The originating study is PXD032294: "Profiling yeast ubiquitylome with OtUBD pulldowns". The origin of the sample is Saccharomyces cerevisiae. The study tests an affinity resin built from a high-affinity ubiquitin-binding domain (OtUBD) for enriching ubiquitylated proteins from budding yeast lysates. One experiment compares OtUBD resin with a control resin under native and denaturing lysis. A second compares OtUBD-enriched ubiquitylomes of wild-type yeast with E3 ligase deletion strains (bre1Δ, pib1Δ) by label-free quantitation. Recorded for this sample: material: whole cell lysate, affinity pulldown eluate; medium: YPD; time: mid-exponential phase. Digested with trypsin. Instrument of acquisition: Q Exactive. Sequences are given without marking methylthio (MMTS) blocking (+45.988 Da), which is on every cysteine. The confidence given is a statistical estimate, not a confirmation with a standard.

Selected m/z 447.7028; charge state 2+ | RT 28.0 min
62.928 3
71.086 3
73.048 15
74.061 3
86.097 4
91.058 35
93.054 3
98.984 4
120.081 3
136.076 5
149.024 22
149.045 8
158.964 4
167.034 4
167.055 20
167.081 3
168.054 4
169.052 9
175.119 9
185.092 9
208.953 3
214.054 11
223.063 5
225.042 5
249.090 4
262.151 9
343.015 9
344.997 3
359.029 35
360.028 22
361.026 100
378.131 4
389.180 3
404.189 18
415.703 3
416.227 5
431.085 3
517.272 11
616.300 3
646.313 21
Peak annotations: y1 +R = 175.119; y4 +GGD = 404.189; y5 +I = 517.272; y6 +E = 646.313; b2 +TM[Oxidation] = 249.090; b3 +E = 378.131; b2-64 = 185.092; a1 = 74.061; prec-64^2 = 415.703; imm(L/I) = 86.097
Best hit: TM[Oxidation]EIGGDR (99%)
Modifications: oxidation on M2
Elemental formula: C34H59N11O15S
Mass error: -0.3 ppm
Cleavages seen: 4 of 7
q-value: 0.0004